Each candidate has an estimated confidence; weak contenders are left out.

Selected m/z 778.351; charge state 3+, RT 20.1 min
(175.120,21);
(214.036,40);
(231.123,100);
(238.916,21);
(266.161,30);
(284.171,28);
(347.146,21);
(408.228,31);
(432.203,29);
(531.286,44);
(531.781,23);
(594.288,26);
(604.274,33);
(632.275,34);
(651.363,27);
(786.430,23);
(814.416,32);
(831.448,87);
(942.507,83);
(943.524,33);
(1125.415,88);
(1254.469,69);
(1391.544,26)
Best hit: RIAYFYKHESC(+57.02)GQC(+57.02)TPC(+57.02)R
Chance of being right: 0.90
Alternative assignments: none in contention
Formula: C99H149N31O29S3 | Theoretical neutral mass: 2332.0300 Da | Share of listed intensity explained: 54% | Backbone bonds with an ion: 8 of 17 | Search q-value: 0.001 | Neutral mass: 2332.031 Da
Ion assignments: 175.12 [y1], 266.16 [int(KH)], 347.15 [y5(2+)], 432.20 [y3], 531.29 [b8-18(2+)], 531.78 [b8-17(2+)], 651.36 [b5], 786.43 [a6], 814.42 [b6], 942.51 [b7], 1125.42 [y9], 1254.47 [y10], 1391.54 [y11]

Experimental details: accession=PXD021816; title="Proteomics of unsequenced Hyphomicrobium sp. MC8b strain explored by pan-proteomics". Taxon: Hyphomicrobium sp. MC8b. Sample conditions: strain: MC8b; material: cells; medium: mineral minimal medium; time: exponential phase; genome: PRJEB40967. enzyme=trypsin. MS/MS acquired on Q Exactive HF.